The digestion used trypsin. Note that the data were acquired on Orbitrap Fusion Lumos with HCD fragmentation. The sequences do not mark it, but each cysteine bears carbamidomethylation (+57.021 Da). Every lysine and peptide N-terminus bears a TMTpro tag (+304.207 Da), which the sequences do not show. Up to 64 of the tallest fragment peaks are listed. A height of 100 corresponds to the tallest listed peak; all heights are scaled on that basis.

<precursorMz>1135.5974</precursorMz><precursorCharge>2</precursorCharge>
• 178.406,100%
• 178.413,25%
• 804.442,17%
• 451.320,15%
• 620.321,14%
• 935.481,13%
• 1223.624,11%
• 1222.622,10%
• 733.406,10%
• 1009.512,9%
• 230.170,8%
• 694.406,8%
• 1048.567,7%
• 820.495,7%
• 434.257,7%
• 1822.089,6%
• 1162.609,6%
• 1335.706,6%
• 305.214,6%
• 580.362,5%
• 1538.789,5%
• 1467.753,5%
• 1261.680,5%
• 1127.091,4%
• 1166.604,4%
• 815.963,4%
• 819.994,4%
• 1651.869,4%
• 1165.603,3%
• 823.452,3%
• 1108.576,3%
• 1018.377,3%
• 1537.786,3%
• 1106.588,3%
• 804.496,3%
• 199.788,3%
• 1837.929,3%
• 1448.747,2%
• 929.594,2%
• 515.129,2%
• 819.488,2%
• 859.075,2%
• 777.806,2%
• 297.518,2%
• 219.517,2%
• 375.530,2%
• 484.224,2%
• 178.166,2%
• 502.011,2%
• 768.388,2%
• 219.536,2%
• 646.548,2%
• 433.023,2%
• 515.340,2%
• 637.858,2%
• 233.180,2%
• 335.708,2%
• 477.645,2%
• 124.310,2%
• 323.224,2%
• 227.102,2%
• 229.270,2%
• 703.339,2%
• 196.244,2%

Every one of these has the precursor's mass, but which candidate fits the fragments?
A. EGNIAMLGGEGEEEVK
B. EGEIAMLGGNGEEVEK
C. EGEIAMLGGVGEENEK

The answer is C. Counting the matched b and y ions gives 2 for A, 14 for B and 18 for C.

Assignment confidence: almost certain
Annotation:
y1 +K: 451.320
y2 +E: 580.362
y3 +N: 694.406
y4 +E: 823.452
y6 +GE: 1009.512
y7 +V: 1108.576
y8 +G: 1165.603
y9 +G: 1222.622
y10 +L: 1335.706
y12 +AM: 1537.786
b1 +E: 434.257
b3 +GE: 620.321
b4 +I: 733.406
b5 +A: 804.442
b6 +M: 935.481
b7 +L: 1048.567
b9 +GG: 1162.609
b10 +V: 1261.680
y11-H2O: 1448.747
parent-NH3++: 1127.091
tag ion: 305.214
y8 isotope: 1166.604
y9 isotope: 1223.624